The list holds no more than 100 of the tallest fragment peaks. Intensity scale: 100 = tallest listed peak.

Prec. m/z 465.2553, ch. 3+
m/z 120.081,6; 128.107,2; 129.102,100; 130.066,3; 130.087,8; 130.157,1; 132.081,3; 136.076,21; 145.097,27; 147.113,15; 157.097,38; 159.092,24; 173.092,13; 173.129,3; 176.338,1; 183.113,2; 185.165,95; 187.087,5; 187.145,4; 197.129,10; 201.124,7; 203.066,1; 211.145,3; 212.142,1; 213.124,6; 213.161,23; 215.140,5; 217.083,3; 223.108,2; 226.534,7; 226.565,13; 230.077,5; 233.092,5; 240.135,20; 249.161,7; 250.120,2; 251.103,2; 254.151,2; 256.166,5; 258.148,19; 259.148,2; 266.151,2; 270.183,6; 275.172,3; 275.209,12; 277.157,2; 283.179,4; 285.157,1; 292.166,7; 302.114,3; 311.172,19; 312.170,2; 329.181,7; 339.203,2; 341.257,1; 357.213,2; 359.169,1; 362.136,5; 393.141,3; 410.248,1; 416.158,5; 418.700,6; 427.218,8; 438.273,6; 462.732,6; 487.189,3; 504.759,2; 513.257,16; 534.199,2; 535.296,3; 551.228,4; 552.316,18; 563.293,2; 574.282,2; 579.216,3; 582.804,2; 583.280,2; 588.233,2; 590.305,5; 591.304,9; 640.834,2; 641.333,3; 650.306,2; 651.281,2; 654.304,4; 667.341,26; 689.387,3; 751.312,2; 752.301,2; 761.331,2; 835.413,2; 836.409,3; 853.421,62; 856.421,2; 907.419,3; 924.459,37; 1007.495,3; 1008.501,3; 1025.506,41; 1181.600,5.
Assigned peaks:
147.113 → y1 +K
275.209 → y2 +K
438.273 → y3 +Y
552.316 → y4 +N
667.341 → y5 +D
853.421 → y6 +W
427.218 → y6 2+
924.459 → y7 +A
462.732 → y7 2+
1025.506 → y8 +T
513.257 → y8 2+
1181.600 → y10 +GV
591.304 → y10 2+
640.834 → y11 2+ +V
213.161 → b2 +IV
270.183 → b3 +G
129.102 → y1-H2O
130.087 → y1-NH3
535.296 → y4-NH3
835.413 → y6-H2O
418.700 → y6-NH3 2+
1007.495 → y8-H2O
185.165 → a2
145.097 → int. TA-CO
157.097 → int. VG
173.092 → int. TA
173.129 → int. VT-CO
183.113 → int. VT-H2O
201.124 → int. VT
230.077 → int. DN
240.135 → int. GVT-H2O
256.166 → int. VGV
258.148 → int. GVT
292.166 → int. YK
302.114 → int. WD
329.181 → int. GVTA
357.213 → int. VGVT
393.141 → int. DNY
416.158 → int. WDN
136.076 → Imm-Y
159.092 → Imm-W
641.333 → y11 2+ iso1
1008.501 → y8-H2O iso1
Best match: IVGVTAWDNYKK (prob. 0.99)
Mods: none; Molecular formula: C65H100N16O18; Mass error: +2.8 ppm; Share of listed intensity explained: 79%; Bonds covered: 11 of 11; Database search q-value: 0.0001; Residues the ladder does not order: none

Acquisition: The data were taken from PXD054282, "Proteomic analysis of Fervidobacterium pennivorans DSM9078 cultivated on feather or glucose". The sample was taken from Fervidobacterium pennivorans DSM 9078. The sample: strain: DSM 9078; genome: CP003260. Cleavage enzyme: trypsin. Instrument | Orbitrap Exploris 480.